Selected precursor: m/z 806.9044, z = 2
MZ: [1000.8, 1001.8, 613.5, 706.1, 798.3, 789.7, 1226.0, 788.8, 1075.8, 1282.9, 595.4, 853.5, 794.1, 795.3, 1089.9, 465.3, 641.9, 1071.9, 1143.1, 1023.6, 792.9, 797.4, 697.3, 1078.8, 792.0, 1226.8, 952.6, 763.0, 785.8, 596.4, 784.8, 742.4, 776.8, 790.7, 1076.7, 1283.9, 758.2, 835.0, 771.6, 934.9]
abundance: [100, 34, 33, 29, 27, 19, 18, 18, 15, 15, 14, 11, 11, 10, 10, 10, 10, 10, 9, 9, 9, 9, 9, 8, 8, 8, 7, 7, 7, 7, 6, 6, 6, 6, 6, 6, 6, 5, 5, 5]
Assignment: AMQGPGAPADLENTIK, probability 90%
Mods: none | Molecular formula: C68H113N19O24S | Matched intensity: 56% | Bonds covered: 6 of 15 | Order not shown by the fragments: P5-G6, P8-K16
Fragment ions:
1000.8: y9+
1001.8: y9+ isotope
613.5: b7+
706.1: y14++
798.3: parent-H2O++
1226.0: y12+
1282.9: y13+
595.4: b7-H2O+
1071.9: y10+
697.3: y14-H2O++
1226.8: y12+ isotope
1283.9: y13+ isotope
771.6: y15++

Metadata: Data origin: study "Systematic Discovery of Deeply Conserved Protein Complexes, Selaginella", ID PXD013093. The sample derives from Selaginella moellendorffii. Experimental condition: run type: fraction series; material: green tissue; extract: native protein extract, size exclusion chromatography; fraction: SEC fraction 20. The protease used was trypsin. The instrument used was Orbitrap Fusion Lumos. The fragment scans are low resolution (about ±0.5 m/z).